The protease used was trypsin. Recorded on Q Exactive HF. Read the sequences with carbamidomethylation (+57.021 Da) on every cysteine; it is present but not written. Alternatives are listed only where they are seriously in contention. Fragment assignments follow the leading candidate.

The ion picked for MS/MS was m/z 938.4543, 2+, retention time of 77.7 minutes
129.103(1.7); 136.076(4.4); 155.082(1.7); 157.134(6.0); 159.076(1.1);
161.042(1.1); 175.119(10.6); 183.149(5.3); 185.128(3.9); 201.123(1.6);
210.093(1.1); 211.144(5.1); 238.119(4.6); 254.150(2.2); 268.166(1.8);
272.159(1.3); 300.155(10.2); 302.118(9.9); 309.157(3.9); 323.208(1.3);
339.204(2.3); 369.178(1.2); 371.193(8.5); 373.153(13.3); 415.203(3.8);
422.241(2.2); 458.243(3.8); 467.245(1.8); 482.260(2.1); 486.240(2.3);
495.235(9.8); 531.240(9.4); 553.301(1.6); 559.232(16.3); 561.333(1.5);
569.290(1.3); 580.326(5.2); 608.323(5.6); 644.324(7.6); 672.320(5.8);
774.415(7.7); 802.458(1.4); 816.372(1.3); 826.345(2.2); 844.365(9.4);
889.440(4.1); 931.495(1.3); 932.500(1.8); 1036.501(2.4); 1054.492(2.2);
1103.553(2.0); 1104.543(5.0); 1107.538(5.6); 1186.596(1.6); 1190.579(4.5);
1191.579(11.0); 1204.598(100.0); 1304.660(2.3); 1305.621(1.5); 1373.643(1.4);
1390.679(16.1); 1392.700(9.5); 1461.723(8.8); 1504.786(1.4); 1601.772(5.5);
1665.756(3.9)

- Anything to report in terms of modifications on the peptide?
  Yes. Mods: oxidation on M4.

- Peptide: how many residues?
  It has 16 residues.

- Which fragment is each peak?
  155.082 -> int PG, 175.119 -> y1, 183.149 -> a2, 211.144 -> b2, 268.166 -> b3, 302.118 -> int PGM(ox), 371.193 -> int QLE, 373.153 -> int PGM(ox)A, 415.203 -> b4, 422.241 -> b5-CH4SO, 458.243 -> a5, 486.240 -> b5, 559.232 -> int PGM(ox)AW, 608.323 -> b6-CH4SO, 644.324 -> a6, 672.320 -> b6, 774.415 -> y6, 889.440 -> y7, 1036.501 -> y8, 1107.538 -> y9, 1186.596 -> y10-H2O, 1204.598 -> y10, 1373.643 -> y11-NH3, 1390.679 -> y11, 1461.723 -> y12, 1601.772 -> y14-CH4SO, 1665.756 -> y14

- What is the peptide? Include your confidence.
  {"IPGM(ox)AWPAFDQTQLER": 0.99}